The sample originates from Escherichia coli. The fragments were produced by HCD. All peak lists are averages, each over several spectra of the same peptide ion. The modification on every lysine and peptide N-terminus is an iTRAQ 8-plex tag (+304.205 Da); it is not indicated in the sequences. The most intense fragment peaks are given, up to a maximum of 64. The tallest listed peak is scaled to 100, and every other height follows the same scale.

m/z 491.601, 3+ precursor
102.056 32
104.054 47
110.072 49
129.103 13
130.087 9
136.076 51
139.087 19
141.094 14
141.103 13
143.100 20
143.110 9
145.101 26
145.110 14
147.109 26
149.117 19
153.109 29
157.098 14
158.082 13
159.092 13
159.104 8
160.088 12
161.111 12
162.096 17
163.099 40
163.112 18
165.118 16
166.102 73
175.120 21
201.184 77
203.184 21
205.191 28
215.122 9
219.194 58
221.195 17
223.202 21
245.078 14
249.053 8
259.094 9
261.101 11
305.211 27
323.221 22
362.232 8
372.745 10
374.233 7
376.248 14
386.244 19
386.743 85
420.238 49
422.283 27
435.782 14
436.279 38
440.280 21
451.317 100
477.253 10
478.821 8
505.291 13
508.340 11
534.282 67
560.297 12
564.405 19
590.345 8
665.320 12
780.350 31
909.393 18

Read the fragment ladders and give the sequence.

The precursor has m/z 491.601 and charge 3+, which gives a neutral mass of 1471.781 Da.

For the b series, read from the N-terminus and start from a proton (1.007):
b1 420.238: +419.231 = D with the terminal +304.21
b2 534.282: +114.044 = N
b3 665.320: +131.038 = M
b4 780.350: +115.030 = D
b5 909.393: +129.043 = E
Whole peptide (MH+, less water) minus the last b ion: 545.38 = a gap (could be K(+304.21) + L/I, in either order)

From these steps alone: DNMDE[gap 545.38].

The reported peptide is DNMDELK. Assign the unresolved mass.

The gap of 545.38 is LK(itraq8), calculated 545.384.
Total: 1471.780 Da calculated, 1471.781 Da from the precursor.

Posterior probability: 99%
Peak assignments: y1 = 451.317 | b2 = 534.282 | b1 = 420.238 | imm M = 104.054 | imm E = 102.056 | b4 = 780.350 | whole tag = 305.211 | y2 = 564.405 | b5 = 909.393 | b3 = 665.320